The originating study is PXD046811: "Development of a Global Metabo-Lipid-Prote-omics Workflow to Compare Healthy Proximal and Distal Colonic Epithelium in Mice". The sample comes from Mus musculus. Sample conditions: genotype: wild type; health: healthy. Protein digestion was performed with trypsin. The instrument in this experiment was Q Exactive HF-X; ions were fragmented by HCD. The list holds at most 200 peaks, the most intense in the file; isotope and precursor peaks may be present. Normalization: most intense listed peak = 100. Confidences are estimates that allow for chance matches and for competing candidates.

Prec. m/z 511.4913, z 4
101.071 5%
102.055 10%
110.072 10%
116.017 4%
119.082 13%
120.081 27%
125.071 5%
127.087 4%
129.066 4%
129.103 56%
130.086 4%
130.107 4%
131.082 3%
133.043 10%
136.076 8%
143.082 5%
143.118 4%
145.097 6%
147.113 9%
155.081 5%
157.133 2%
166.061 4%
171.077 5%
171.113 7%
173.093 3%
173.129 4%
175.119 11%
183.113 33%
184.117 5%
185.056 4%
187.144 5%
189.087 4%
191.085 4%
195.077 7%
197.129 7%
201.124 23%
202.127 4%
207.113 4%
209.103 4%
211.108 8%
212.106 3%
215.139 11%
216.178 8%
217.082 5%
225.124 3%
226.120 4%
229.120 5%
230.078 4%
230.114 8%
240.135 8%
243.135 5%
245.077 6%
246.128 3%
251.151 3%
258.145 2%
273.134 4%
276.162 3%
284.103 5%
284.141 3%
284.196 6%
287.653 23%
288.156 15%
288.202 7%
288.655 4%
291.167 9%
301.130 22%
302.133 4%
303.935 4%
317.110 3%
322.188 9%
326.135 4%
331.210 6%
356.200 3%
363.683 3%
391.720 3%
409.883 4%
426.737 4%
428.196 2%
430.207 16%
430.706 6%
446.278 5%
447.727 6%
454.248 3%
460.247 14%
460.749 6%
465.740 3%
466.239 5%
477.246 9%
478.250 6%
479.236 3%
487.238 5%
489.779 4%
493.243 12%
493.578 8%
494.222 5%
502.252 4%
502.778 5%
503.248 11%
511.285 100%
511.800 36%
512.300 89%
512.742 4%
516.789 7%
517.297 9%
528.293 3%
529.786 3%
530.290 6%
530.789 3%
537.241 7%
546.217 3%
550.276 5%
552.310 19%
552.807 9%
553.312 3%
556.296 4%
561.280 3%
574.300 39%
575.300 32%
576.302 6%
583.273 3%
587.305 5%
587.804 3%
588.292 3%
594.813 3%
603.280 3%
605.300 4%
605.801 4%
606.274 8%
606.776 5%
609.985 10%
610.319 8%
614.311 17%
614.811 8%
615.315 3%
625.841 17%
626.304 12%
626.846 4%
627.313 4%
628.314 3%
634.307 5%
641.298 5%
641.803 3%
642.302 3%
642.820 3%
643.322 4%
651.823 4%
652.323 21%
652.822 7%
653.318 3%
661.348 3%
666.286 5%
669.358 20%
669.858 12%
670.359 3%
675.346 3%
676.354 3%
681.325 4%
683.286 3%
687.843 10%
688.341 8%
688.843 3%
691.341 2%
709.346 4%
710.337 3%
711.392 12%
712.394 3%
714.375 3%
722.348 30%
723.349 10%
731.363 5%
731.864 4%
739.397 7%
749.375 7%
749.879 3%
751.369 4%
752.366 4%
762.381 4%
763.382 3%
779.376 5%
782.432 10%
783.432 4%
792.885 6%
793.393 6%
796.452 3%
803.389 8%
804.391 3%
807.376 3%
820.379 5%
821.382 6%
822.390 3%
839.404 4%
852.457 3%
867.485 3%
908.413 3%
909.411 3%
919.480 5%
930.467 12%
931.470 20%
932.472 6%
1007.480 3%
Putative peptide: TQDNSC(cam)SFALHAHGAAVTR
Est. probability: 99%
Alternatives: nothing close
Modified residues: carbamidomethylation on C6
Calculated mass: 2041.9388 Da
Intensity explained: 16%
Cleavages seen: 12 of 18
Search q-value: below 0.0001
From protein: Suppressor of tumorigenicity 14 protein homolog (St14, P56677)
Protein positions: 209-227
Order not fixed by the main ion series: T1-Q2, D3-N4, H13-A15, A16-T18
Annotated peaks: 101.07 imm(Q) | 110.07 imm(H) | 120.08 imm(F) | 133.04 imm(C(cam)) | 175.12 y1 | 212.11 b2-H2O | 230.11 b2 | 356.20 y7++ | 391.72 y8++ | 446.28 y4 | 460.25 y9++ | 460.75 y9++ isotope | 516.79 y10++ | 546.22 b5 | 552.31 y11++ | 552.81 y11++ isotope | 553.31 y11++ 2nd isotope | 625.84 y12++ | 669.36 y13++ | 669.86 y13++ isotope | 670.36 y13++ 2nd isotope | 711.39 y7 | 712.39 y7 isotope | 749.38 y14++ | 749.88 y14++ isotope | 782.43 y8 | 783.43 y8 isotope | 792.89 y15++ | 793.39 y15++ isotope | 919.48 y9
Apparently also in the isolation window: EVDEKPASTPWGSK, 3+, precursor 510.92. Ions: 147.11 y1 | 229.12 b2 | 291.17 y3 | 477.25 y4 | 574.30 y5 | 675.35 y6 | 762.38 y7 | 930.47 y9